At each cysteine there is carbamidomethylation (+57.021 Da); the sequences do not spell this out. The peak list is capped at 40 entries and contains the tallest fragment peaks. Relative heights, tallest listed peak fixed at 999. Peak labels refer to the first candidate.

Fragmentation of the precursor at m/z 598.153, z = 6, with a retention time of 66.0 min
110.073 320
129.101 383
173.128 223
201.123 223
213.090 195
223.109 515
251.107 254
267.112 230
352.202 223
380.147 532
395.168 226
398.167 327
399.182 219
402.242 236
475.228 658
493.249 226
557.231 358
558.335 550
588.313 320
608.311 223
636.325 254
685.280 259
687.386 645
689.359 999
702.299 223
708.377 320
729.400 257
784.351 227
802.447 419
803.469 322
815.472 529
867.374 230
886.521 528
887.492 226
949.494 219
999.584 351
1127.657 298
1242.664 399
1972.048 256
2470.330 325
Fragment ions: H immonium at 110.073 | int(VT-CO) at 173.128 | int(VT) at 201.123 | int(HE) at 267.112 | int(AAHD) at 395.168 | y3 at 402.242 | b5-NH3 at 557.231 | y5 at 558.335 | b6-NH3 at 685.280 | y6 at 687.386 | b6 at 702.299 | y20³⁺ at 729.400 | b7-NH3 at 784.351 | y7 at 815.472 | y8 at 886.521 | y9 at 999.584 | y10 at 1127.657 | y11 at 1242.664 | y18 at 1972.048 | y24 at 2470.330
Likeliest peptide: QSDKDQVTVIGAGVTLHEALAAHDQLAKEGVNIR, very likely, 90%
Formula: C153H255N47O52
Monoisotopic mass: 3582.8754 Da
Intensity explained: 49%
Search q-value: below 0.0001
Precursor neutral mass: 3582.874 Da
Residues the ladder does not order: Q1-Q6, V7-I10, G11-V14, T15-L16, H17-H23, G30-V31, N32-R34

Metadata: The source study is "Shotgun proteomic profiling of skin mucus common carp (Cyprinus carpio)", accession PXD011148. Sample: Cyprinus carpio. Conditions of this sample: material: skin mucus; treatment: Ichthyophthirius multifiliis exposure by cohabitation; time: 9 days post-exposure; group: exposed 9 days. Proteolysis was carried out with trypsin. The experiment used TripleTOF 5600 as its mass spectrometer.